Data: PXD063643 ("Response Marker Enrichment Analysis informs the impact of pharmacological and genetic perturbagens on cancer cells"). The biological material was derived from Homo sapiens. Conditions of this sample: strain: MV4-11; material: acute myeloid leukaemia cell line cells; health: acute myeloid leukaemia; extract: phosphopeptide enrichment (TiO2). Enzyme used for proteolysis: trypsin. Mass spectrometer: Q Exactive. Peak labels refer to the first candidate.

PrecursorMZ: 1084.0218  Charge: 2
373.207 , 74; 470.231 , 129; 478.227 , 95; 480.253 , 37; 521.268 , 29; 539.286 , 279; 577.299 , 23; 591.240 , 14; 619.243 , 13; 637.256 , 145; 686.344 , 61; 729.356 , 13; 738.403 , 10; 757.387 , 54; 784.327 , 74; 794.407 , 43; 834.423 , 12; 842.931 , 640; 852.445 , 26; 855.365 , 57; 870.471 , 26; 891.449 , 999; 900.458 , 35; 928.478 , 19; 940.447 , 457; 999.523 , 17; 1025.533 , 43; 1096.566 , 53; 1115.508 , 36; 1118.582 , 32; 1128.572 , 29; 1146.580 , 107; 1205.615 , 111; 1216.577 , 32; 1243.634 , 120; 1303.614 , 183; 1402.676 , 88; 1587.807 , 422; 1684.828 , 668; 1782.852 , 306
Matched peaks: 373.207: y(3) | 478.227: internal PPPAD | 539.286: y(5)-98 | 577.299: internal PPPADV | 619.243: y(5)-18 | 637.256: y(5) | 686.344: y(6)-98 | 757.387: y(7)-98 | 784.327: y(6) | 794.407: y(15)-98^2+ | 842.931: y(16)-98^2+ | 855.365: y(7) | 870.471: y(8)-98 | 891.449: y(17)-98^2+ | 940.447: y(17)^2+ | 1115.508: y(9) | 1118.582: y(10)-98 | 1205.615: y(11)-98 | 1216.577: y(10) | 1303.614: y(11) | 1402.676: y(12) | 1587.807: y(15)-98 | 1684.828: y(16)-98 | 1782.852: y(16)
Best candidate: LSSPPPADVSTFLAFPS[Phospho]PEK
Chance of being right: 99%
Mods: phosphorylation on S17; Calculated monoisotopic mass: 2166.0286 Da; Error: +0.2 ppm; Explained intensity: 88%; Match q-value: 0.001; Protein's organism: Homo sapiens; Measured neutral mass: 2166.029 Da; Cleavage: one end was not made by the enzyme